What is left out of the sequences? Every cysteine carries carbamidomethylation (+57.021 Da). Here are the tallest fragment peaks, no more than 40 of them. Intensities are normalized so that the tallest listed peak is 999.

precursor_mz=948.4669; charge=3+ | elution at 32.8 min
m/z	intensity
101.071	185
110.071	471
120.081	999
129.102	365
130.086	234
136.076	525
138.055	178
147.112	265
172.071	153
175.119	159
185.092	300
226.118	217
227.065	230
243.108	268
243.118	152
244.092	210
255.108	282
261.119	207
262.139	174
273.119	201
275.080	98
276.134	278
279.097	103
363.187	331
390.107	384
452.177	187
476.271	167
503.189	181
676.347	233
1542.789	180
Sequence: NGTTTACYFATIHTDSSLLLAEITDK (high)
PTMs: only the fixed ones
Calculated monoisotopic mass: 2842.3695 Da
Organism: Equus caballus
Assigned peaks:
mz,ion
110.071,imm(H)
120.081,imm(F)
129.102,y1-18
130.086,y1-17
136.076,imm(Y)
147.112,y1
172.071,b2
255.108,b3-18
262.139,y2
273.119,b3
363.187,y3
476.271,y4
676.347,y6
1542.789,y14

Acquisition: The biological source of the sample is Equus caballus. Sample conditions: material: synovial fluid; extract: ProteoMiner depleted. Digestion was done with trypsin. Instrument: Q Exactive.